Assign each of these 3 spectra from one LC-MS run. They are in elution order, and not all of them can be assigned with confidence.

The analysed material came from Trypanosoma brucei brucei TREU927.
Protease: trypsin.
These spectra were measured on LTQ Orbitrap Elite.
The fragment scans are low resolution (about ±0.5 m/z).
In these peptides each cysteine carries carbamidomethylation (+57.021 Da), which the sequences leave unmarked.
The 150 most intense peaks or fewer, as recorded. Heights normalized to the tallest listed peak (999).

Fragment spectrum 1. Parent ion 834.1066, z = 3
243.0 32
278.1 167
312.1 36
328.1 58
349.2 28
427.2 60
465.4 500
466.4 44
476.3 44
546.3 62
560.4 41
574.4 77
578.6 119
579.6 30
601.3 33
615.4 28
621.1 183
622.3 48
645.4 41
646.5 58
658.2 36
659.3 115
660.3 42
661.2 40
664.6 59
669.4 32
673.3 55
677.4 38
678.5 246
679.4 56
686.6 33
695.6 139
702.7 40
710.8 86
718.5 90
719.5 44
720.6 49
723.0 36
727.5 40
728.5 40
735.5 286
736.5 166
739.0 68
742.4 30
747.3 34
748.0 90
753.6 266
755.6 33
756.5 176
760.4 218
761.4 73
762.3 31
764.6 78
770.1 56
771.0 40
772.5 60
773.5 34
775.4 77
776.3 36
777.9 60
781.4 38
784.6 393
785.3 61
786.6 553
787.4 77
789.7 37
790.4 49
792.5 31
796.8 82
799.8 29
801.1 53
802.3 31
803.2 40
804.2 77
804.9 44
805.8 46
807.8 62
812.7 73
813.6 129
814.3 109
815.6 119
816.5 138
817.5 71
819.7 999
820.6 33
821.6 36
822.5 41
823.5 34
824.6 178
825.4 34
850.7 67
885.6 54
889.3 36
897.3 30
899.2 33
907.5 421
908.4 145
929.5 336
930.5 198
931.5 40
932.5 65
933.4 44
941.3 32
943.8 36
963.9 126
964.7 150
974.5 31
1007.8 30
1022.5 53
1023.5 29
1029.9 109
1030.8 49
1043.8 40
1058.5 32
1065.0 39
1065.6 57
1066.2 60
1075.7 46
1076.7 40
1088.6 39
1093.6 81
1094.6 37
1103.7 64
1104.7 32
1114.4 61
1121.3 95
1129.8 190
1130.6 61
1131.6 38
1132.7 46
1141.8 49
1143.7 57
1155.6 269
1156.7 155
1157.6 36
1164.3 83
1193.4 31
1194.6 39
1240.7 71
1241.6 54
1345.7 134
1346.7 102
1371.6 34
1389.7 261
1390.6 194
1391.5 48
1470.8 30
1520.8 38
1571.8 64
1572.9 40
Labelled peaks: -
Peptide: not identified

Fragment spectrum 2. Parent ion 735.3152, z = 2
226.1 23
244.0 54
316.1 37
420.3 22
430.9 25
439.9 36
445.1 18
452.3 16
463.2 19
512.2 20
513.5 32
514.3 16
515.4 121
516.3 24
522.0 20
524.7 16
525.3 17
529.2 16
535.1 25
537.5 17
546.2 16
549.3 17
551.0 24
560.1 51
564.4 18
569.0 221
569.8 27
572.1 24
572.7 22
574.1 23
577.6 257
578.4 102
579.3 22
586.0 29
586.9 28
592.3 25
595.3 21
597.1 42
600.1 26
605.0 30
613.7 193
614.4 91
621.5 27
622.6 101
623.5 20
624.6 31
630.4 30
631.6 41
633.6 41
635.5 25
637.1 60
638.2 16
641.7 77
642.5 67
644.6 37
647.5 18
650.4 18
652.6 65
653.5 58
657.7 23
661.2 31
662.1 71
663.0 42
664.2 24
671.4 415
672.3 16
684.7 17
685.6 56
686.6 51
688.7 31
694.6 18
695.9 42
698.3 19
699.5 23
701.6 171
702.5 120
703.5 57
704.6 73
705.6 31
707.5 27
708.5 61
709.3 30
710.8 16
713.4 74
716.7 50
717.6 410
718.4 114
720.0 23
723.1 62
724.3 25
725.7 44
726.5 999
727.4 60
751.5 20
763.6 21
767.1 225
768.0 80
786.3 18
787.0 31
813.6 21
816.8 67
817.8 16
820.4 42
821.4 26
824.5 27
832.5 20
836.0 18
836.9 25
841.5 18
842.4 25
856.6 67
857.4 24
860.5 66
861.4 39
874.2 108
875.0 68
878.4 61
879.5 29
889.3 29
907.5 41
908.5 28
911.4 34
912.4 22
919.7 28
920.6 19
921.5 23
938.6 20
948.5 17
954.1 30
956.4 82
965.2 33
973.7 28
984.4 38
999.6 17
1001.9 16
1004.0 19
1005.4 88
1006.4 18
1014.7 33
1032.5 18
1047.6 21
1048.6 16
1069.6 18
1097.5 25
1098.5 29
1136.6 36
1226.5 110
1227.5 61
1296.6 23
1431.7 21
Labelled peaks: 726.5 is precursor-H2O²⁺, 671.4 is b5-H2O, 577.6 is y9²⁺, 569.0 is y9-H2O²⁺, 1226.5 is b9, 614.4 is y5, 956.4 is a7, 860.5 is y7-H2O, 878.4 is y7, 1227.5 is b9+i, 244.0 is y2, 984.4 is b7, 316.1 is b2, 879.5 is y7+i, 1097.5 is b8, 592.3 is b4, 226.1 is y2-H2O, 672.3 is b5-H2O+i
Peptide: WEFEPEQIEPK, carrying a calcium ion in place of two protons (+37.947 Da) at an undetermined site
Assignment confidence: 90%
Alternatives: none
Protein: Uncharacterized protein (Tb10.6k15.3290, Q38AM5); Protein positions: 269-279

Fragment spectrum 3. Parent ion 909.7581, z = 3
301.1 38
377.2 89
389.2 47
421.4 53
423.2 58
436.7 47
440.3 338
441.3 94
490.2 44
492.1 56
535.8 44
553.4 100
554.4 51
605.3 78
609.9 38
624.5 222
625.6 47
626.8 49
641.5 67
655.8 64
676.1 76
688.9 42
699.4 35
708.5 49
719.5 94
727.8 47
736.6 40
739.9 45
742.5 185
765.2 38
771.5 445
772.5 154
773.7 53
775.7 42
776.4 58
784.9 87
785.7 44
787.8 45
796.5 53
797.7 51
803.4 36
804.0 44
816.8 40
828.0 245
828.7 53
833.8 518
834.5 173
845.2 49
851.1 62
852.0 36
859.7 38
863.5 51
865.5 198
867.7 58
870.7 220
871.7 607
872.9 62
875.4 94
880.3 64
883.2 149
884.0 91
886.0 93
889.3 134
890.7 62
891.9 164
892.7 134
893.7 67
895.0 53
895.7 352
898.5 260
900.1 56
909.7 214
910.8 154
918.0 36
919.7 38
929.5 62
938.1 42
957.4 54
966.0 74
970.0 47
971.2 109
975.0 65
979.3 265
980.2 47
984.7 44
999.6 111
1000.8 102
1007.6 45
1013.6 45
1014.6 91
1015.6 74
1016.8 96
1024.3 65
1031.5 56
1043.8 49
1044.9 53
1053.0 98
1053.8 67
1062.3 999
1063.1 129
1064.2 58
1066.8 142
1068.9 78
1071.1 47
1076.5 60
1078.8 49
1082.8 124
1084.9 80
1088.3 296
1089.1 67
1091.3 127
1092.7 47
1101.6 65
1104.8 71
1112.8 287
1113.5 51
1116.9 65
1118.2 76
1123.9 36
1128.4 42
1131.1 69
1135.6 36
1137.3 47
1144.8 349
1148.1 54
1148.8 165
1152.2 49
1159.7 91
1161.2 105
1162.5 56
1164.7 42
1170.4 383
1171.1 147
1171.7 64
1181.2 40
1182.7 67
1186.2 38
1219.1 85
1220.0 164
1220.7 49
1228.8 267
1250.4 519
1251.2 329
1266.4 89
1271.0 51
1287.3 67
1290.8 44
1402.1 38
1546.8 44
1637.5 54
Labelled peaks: -
Peptide: no confident match